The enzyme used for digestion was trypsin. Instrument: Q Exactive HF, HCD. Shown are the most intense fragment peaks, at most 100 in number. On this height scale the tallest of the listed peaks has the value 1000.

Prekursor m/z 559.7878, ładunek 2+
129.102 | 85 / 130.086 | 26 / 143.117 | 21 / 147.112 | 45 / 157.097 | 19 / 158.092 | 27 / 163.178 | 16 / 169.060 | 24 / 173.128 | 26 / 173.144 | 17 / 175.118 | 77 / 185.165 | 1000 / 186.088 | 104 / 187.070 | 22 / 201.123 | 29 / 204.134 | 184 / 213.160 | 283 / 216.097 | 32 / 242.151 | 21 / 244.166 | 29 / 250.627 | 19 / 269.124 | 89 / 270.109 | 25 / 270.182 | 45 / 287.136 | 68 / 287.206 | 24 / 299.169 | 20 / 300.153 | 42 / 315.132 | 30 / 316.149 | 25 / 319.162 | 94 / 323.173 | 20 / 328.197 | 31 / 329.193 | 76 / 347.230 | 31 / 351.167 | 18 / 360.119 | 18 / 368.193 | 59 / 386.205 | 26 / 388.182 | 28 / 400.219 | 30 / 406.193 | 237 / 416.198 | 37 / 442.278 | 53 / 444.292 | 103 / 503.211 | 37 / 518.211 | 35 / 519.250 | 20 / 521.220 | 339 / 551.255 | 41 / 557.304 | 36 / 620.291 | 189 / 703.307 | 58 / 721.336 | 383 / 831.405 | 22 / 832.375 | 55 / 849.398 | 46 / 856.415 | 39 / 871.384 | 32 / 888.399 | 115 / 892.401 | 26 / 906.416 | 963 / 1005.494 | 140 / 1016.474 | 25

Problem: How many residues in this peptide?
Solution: Residue count: 11.

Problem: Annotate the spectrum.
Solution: y1 at 147.112, y2 at 204.134, y3 at 319.162, y4 at 406.193, y5 at 521.220, y6 at 620.291, y7 at 721.336, y8 at 849.398, y9 at 906.416, y10 at 1005.494, b2 at 213.160, b3 at 270.182, y1-H2O at 129.102, y1-NH3 at 130.086, y4-H2O at 388.182, y5-H2O at 503.211, y8-NH3 at 832.375, y8-H2O++ at 416.198, y9-H2O at 888.399, a2 at 185.165, internal-VG at 157.097, internal-GQ-CO at 158.092, internal-TV-CO at 173.128, internal-GQ at 186.088, internal-TV at 201.123, internal-GQT-H2O at 269.124, internal-GQT at 287.136, internal-TVD at 316.149, internal-VGQT at 386.205

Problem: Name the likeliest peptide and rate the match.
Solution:
1) LVGQTVDSDGK (high)

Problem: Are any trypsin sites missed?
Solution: None.

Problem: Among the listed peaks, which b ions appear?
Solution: b2 and b3.